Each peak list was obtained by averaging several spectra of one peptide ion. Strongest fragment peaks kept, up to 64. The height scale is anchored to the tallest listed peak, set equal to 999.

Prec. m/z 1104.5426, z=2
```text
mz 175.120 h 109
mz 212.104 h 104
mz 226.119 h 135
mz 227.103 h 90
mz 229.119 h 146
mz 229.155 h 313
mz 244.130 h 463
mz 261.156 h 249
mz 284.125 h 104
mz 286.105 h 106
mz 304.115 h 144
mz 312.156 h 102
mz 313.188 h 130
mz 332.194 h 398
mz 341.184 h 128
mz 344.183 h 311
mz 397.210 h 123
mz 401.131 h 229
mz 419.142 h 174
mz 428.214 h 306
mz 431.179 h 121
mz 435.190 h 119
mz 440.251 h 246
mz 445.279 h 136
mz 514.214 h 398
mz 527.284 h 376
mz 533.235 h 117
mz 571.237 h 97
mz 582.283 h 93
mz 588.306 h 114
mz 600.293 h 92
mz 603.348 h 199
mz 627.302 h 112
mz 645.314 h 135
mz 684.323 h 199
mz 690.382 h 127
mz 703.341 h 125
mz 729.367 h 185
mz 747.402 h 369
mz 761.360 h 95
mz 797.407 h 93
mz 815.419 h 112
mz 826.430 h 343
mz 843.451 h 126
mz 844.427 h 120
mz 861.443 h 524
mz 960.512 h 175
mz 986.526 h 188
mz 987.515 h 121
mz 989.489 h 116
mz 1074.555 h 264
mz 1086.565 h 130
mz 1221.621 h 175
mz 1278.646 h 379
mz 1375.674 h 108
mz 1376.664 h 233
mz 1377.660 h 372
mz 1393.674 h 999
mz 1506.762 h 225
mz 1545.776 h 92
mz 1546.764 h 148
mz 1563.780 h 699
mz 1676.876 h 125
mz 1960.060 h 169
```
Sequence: IDSDTLGLN(+0.98)GFNVNGSGTIANK
Match probability: 99%
Alternatives: none found
Bond coverage: 17 of 21
Fragment annotation:
```text
mz 175.120 h 109 assignment unassigned
mz 212.104 h 104 assignment unassigned
mz 226.119 h 135 assignment unassigned
mz 227.103 h 90 assignment unassigned
mz 229.119 h 146 assignment b2
mz 229.155 h 313 assignment unassigned
mz 244.130 h 463 assignment y2-NH3
mz 261.156 h 249 assignment y2
mz 284.125 h 104 assignment unassigned
mz 286.105 h 106 assignment SDT-H2O internal
mz 304.115 h 144 assignment SDT internal
mz 312.156 h 102 assignment unassigned
mz 313.188 h 130 assignment unassigned
mz 332.194 h 398 assignment y3
mz 341.184 h 128 assignment unassigned
mz 344.183 h 311 assignment unassigned
mz 397.210 h 123 assignment unassigned
mz 401.131 h 229 assignment unassigned
mz 419.142 h 174 assignment DSDT internal
mz 428.214 h 306 assignment unassigned
mz 431.179 h 121 assignment b4
mz 435.190 h 119 assignment unassigned
mz 440.251 h 246 assignment unassigned
mz 445.279 h 136 assignment y4
mz 514.214 h 398 assignment b5-H2O
mz 527.284 h 376 assignment unassigned
mz 533.235 h 117 assignment unassigned
mz 571.237 h 97 assignment unassigned
mz 582.283 h 93 assignment unassigned
mz 588.306 h 114 assignment unassigned
mz 600.293 h 92 assignment unassigned
mz 603.348 h 199 assignment y6
mz 627.302 h 112 assignment b6-H2O
mz 645.314 h 135 assignment b6
mz 684.323 h 199 assignment b7-H2O
mz 690.382 h 127 assignment y7
mz 703.341 h 125 assignment unassigned
mz 729.367 h 185 assignment unassigned
mz 747.402 h 369 assignment y8
mz 761.360 h 95 assignment unassigned
mz 797.407 h 93 assignment b8-H2O
mz 815.419 h 112 assignment b8
mz 826.430 h 343 assignment unassigned
mz 843.451 h 126 assignment unassigned
mz 844.427 h 120 assignment unassigned
mz 861.443 h 524 assignment y9
mz 960.512 h 175 assignment y10
mz 986.526 h 188 assignment unassigned
mz 987.515 h 121 assignment unassigned
mz 989.489 h 116 assignment unassigned
mz 1074.555 h 264 assignment y11
mz 1086.565 h 130 assignment unassigned
mz 1221.621 h 175 assignment y12
mz 1278.646 h 379 assignment y13
mz 1375.674 h 108 assignment y14-H2O
mz 1376.664 h 233 assignment unassigned
mz 1377.660 h 372 assignment unassigned
mz 1393.674 h 999 assignment y14
mz 1506.762 h 225 assignment y15
mz 1545.776 h 92 assignment y16-H2O
mz 1546.764 h 148 assignment y16-NH3
mz 1563.780 h 699 assignment y16
mz 1676.876 h 125 assignment y17
mz 1960.060 h 169 assignment unassigned
```

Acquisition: Species: Escherichia coli. Tandem mass spectra were obtained by HCD.